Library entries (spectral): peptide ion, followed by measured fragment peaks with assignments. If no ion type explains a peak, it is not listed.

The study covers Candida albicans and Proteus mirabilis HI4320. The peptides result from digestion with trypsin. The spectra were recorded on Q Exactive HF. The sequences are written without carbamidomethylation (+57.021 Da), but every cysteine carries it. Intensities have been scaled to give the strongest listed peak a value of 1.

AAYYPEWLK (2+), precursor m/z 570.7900
136.076   1.000 immonium Y; 672.370   0.189 y5; 413.184   0.176 internal PEW; 129.102   0.170 y1-H2O; 227.102   0.155 internal PE; 147.113   0.115 y1
446.278   0.093 y3; 130.086   0.091 y1-NH3; 159.092   0.084 immonium W; 199.108   0.060 internal PE-CO; 143.081   0.057 b2; 835.442   0.050 y6
261.122   0.046 internal YP; 233.129   0.036 internal YP-CO; 260.198   0.036 y2
Match probability: 0.99

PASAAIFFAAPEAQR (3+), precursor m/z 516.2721
120.081   1.000 immonium F; 600.312   0.211 y5; 398.204   0.127 b5; 511.287   0.086 b6; 175.119   0.083 y1; 374.214   0.079 y3
671.348   0.069 y6; 742.388   0.069 y7; 503.258   0.063 y4; 309.158   0.057 b4-H2O; 169.097   0.040 b2
Match probability: 0.99

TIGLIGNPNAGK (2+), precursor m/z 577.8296
187.144   1.000 a2; 215.139   0.274 b2; 129.102   0.271 y1-H2O; 486.267   0.260 y5; 147.113   0.236 y1; 130.087   0.177 y1-NH3
272.160   0.169 b3; 657.333   0.130 y7; 283.140   0.100 internal PNA; 469.241   0.096 y5-NH3; 197.128   0.083 b2-H2O; 275.170   0.080 y3
258.144   0.072 y3-NH3; 940.504   0.058 y10; 770.411   0.046 y8
Match probability: 0.99

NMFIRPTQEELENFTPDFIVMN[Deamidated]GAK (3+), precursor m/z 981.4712
120.081   1.000 immonium F; 390.198   0.973 y4; 521.238   0.896 y5; 1092.533   0.886 y10; 218.095   0.712 a2; 360.155   0.698 internal PDF
275.171   0.618 y3; 393.159   0.617 b3; 620.307   0.614 y6; 213.086   0.610 internal PD; 1246.583   0.555 b10; 246.091   0.552 b2
185.165   0.457 internal IV-CO; 213.160   0.397 internal IV; 473.242   0.392 internal PDFI; 662.345   0.374 b5; 129.102   0.361 y1-H2O; 244.093   0.282 internal EN
572.307   0.269 internal PDFIV; 147.112   0.263 y1; 733.389   0.236 y7; 243.133   0.227 internal EL; 1218.587   0.224 a10; 130.087   0.220 y1-NH3
215.138   0.204 internal EL-CO; 880.458   0.181 y8; 1359.658   0.179 b11; 1117.545   0.172 b9; 1193.583   0.167 y11; 703.349   0.160 internal PDFIVM
185.092   0.151 internal PD-CO; 995.487   0.147 y9; 226.082   0.139 internal EN-H2O; 1602.746   0.129 b13
Match probability: 0.99